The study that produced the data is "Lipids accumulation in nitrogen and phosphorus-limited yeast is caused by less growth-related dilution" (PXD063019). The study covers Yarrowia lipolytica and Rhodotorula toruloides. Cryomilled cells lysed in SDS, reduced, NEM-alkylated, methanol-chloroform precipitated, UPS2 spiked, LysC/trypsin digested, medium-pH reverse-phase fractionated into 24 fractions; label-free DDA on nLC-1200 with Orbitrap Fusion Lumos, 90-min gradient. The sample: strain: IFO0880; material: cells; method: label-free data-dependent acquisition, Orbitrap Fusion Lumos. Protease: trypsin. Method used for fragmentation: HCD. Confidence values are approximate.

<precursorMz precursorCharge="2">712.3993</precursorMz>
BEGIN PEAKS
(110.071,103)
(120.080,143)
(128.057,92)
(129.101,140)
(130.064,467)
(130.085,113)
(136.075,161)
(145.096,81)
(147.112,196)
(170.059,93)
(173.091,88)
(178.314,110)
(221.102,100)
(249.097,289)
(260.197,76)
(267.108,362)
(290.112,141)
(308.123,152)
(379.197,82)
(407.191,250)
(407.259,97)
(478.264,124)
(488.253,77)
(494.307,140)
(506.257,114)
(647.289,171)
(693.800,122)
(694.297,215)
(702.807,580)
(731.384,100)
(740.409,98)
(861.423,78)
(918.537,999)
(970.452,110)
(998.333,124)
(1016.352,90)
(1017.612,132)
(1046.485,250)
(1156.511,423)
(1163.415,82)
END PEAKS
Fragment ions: 110.071 = imm. H; 129.101 = y1-H2O; 130.085 = y1-NH3; 136.075 = imm. Y; 147.112 = y1; 260.197 = y2; 290.112 = b3-H2O; 308.123 = b3; 379.197 = a4; 407.191 = b4; 478.264 = a5; 488.253 = b5-H2O; 494.307 = y4; 506.257 = b5; 918.537 = y8; 1017.612 = y9
Sequences that fit: {"GSYVVPIVDPHLK": 0.99}
Modified residues: none
Chemical formula: C67H106N16O18
Monoisotopic mass: 1422.7871 Da
Intensity explained: 41%
Cleavages seen: 6 of 12
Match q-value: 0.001
Termini: one end was not made by the enzyme